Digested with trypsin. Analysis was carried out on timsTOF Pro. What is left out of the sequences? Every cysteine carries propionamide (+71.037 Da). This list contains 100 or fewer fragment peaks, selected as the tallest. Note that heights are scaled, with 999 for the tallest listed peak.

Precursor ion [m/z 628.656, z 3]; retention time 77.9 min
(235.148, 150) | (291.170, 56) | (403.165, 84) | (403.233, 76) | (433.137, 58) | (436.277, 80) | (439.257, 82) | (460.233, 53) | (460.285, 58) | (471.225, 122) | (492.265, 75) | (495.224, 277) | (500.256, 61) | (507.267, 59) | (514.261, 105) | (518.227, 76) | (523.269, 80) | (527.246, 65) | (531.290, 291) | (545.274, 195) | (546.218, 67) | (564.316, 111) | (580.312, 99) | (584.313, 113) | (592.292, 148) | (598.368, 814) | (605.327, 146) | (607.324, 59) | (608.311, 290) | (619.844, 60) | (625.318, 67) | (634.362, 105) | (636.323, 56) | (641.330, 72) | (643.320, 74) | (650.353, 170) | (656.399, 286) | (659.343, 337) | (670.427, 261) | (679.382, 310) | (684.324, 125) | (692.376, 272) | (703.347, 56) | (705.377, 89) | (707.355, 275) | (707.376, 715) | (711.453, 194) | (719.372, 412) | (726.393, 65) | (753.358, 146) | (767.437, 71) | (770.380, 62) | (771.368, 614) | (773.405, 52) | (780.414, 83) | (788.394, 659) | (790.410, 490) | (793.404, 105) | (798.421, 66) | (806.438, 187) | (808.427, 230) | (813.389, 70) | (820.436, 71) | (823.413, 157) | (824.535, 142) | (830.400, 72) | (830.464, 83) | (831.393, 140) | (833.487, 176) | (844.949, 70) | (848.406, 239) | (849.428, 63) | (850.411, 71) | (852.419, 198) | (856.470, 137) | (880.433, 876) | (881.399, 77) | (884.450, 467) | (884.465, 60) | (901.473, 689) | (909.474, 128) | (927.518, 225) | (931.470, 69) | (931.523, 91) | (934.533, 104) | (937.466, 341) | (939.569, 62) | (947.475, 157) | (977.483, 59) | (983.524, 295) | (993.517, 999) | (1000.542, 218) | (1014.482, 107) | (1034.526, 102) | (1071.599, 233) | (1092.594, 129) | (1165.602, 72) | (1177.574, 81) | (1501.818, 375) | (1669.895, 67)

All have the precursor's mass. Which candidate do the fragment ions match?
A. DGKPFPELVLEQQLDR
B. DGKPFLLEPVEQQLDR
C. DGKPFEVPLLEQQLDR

A, which is DGKPFPELVLEQQLDR.

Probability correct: 90%
Marked peaks:
- y7, 901.473
- y6, 788.394
- b7, 771.368
- b8, 884.450
- y5, 659.343
- b9, 983.524
- y4, 531.290
- y8, 1000.542
- b5, 545.274
- b7-H2O, 753.358
- y14^2+, 856.470
- int. PFPE, 471.225
- int. PFPEL, 584.313
- y4-NH3, 514.261
- int. PELV, 439.257
- y3, 403.233
- b9^2+, 492.265
- y5-H2O, 641.330
- y6-H2O, 770.380